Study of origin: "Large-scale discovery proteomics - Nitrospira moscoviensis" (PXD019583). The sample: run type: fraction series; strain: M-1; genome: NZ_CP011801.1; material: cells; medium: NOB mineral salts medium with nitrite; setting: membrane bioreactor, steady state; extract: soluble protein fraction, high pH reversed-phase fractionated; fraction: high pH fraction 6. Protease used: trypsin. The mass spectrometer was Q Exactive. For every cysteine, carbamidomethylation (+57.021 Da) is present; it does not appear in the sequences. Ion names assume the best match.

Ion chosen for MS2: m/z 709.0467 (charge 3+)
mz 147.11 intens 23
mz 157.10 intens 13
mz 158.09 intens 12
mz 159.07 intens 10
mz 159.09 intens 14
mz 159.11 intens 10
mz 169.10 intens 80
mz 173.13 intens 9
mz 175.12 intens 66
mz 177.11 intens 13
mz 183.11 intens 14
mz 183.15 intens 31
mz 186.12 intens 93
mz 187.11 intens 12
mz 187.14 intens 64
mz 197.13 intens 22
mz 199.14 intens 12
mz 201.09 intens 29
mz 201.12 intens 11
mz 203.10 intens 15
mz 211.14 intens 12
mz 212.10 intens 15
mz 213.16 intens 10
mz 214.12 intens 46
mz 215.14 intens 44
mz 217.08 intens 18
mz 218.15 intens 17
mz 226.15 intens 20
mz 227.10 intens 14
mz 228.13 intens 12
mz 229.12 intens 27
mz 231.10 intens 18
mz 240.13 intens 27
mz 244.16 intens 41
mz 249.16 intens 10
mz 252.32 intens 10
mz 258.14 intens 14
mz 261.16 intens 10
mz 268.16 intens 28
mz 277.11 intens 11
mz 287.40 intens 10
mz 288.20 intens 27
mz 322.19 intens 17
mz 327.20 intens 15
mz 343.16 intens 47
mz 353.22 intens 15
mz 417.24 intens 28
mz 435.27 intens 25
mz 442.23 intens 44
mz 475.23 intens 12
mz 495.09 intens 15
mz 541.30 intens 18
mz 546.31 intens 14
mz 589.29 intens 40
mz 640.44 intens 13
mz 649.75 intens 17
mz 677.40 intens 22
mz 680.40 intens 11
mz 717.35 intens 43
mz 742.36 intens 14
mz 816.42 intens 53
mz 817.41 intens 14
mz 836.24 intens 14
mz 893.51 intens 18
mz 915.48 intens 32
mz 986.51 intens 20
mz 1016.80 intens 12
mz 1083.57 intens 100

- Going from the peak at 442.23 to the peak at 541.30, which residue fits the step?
  The residue matching the gap of 99.07 is valine (V), residue mass 99.07.

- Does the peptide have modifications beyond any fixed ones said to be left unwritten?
  No modification to report.

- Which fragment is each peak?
  175.12,y1+ +R
288.20,y2+ +L
417.24,y3+ +E
589.29,y5+ +GD
717.35,y6+ +Q
816.42,y7+ +V
915.48,y8+ +V
986.51,y9+ +A
1083.57,y10+ +P
214.12,b2+ +NV
343.16,b3+ +E
442.23,b4+ +V
541.30,b5+ +V
158.09,y1-NH3+
893.51,b9-H2O+
186.12,a2+
159.07,int GT
169.10,int PA
173.13,int TV-CO
183.11,int TV-H2O
199.14,int VV
201.12,int TV
213.16,int VL
228.13,int VQ
229.12,int VE
240.13,int GTV-H2O
258.14,int GTV
268.16,int PAV
327.20,int VVQ

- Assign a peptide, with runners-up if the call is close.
  1) NVEVVLGTVMPAVVQGDELR	0.99

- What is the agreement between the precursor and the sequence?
  From the calculated m/z, 709.0489, an error of -3.1 ppm follows.

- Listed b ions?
  b2, b3, b4 and b5.